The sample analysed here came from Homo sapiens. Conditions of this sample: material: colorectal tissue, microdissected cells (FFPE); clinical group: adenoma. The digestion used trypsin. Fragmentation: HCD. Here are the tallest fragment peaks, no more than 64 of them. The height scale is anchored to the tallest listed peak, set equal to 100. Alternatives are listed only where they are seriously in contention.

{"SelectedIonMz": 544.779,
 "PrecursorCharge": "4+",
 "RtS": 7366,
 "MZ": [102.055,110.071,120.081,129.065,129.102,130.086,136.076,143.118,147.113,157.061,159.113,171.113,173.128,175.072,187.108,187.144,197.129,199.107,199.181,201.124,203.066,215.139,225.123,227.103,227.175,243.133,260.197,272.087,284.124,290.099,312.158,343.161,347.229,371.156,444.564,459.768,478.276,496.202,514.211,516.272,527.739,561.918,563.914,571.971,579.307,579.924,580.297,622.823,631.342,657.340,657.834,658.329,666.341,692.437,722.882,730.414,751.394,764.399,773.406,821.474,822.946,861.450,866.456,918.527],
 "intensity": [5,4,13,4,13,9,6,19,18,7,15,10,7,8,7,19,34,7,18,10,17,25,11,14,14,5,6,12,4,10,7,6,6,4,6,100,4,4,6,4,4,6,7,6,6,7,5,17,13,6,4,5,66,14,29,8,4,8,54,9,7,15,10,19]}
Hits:
#1 ELSDSVTLSSSDRMHALSLK (prob. 0.99)
Modified residues: none; Calculated mass: 2175.0841 Da; Bonds covered: 12 of 19; Species: Homo sapiens; Measured neutral mass: 2175.087 Da; Stretches of unproven order: E1-L2, S3-D4, S11-D12, R13-L17
Peak labels: {"102.055": "a1", "110.071": "immonium H", "129.102": "y1-H2O", "130.086": "y1-NH3", "147.113": "y1", "215.139": "a2", "225.123": "b2-H2O", "243.133": "b2", "260.197": "y2", "272.087": "int SDS-H2O", "290.099": "int SDS", "312.158": "b3-H2O", "347.229": "y3", "444.564": "y12+++", "478.276": "y8++", "514.211": "b5-H2O", "579.307": "y10++", "622.823": "y11++", "657.340": "y12-H2O++", "657.834": "y12-NH3++", "658.329": "y12-NH3++ M+1", "666.341": "y12++", "722.882": "y13++", "764.399": "y14-H2O++", "773.406": "y14++", "822.946": "y15++", "866.456": "y16++"}